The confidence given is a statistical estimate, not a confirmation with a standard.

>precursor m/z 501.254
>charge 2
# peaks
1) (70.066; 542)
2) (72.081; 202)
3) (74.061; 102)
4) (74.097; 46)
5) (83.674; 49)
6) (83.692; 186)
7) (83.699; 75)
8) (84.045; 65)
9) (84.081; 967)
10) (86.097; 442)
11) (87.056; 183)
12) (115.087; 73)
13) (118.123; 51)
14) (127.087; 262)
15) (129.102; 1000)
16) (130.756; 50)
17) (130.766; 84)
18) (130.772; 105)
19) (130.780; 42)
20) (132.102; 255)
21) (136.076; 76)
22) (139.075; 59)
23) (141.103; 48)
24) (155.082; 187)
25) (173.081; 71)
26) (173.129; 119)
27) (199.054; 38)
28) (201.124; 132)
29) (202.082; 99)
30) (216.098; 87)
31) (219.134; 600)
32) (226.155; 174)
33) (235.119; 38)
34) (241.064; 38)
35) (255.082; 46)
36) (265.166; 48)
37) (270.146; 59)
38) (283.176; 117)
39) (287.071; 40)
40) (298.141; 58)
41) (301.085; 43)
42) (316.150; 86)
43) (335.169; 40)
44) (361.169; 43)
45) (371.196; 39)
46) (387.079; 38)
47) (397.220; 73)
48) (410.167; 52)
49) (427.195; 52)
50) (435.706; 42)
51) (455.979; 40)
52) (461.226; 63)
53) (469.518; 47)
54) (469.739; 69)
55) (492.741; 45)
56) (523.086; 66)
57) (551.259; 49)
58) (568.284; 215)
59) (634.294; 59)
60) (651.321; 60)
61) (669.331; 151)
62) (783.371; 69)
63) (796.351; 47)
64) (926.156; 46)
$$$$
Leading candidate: GPKNGNTNSL
Probability correct: 99%
Could also be: none
Modifications: none | Molecular formula: C40H68N14O16 | Calculated mass: 1000.4938 Da | Backbone bonds with an ion: 7 of 9 | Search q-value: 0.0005 | Residues the ladder does not order: G1-P2, G5-N6
Fragment annotation: imm(K-NH3) = 84.081, y2 = 219.134, imm(P) = 70.066, imm(L/I) = 86.097, a2 = 127.087, y1 = 132.102, b6 = 568.284, b2 = 155.082, imm(N) = 87.056, internal PK = 226.155, b7 = 669.331, y2-H2O = 201.124, b3 = 283.176, imm(T) = 74.061, internal NS = 202.082, internal NT = 216.098, y3-NH3 = 316.150, b4 = 397.220, b8 = 783.371, b7-H2O = 651.321, b9-NH3^2+ = 427.195, b6-NH3 = 551.259, b3-H2O = 265.166, precursor-NH3^2+ = 492.741, b9^2+ = 435.706, b7^2+ = 335.169

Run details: Sample origin: Homo sapiens. Sample conditions: material: leukemic blasts; clinical group: acute myeloid leukemia; extract: MHC class I peptides. The peptides were analyzed without enzymatic digestion. Instrument of acquisition: Q Exactive HF.